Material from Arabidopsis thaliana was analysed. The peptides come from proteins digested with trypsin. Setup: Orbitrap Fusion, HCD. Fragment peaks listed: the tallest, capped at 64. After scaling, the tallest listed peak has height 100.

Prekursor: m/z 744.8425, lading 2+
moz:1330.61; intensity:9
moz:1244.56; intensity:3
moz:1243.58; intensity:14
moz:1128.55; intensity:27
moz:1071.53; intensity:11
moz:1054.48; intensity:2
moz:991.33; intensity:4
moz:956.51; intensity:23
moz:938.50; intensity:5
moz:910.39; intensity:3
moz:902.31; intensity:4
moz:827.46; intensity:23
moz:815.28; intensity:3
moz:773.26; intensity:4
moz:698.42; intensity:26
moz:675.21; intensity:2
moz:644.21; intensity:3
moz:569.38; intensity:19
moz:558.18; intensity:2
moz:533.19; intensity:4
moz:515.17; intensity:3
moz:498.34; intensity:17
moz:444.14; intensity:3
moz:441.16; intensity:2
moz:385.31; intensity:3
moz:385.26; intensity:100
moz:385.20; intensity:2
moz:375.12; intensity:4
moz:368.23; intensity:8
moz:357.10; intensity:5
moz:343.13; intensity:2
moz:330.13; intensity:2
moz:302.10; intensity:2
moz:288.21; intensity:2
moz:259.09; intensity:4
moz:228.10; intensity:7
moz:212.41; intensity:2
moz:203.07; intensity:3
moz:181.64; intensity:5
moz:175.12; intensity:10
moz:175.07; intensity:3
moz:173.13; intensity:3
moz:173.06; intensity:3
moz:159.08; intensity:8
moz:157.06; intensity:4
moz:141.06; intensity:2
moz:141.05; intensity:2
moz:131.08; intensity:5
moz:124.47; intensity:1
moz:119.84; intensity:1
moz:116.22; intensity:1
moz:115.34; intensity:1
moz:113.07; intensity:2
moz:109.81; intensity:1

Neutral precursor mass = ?
The m/z less the proton mass (1.00728), all multiplied by 2, is 1487.670 Da.

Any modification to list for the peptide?
No reportable modification.

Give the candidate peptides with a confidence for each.
1) ASSDGDEEEAIPLR: 99%

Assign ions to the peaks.
a2 131.08, b2-H2O 141.06, int SS-H2O 157.06, b2 159.08, int DG 173.06, int SS 175.07, y1 175.12, int SD 203.07, b3-H2O 228.10, int EE 259.09, y2 288.21, int GDE 302.10, b4-H2O 343.13, y3-NH3 368.23, int SDGD 375.12, y3 385.26, y4 498.34, b6-H2O 515.17, b6 533.19, y5 569.38, y6 698.42, b8-H2O 773.26, y7 827.46, y8-H2O 938.50, y8 956.51, y9 1071.53, y10 1128.55, y11 1243.58, y12 1330.61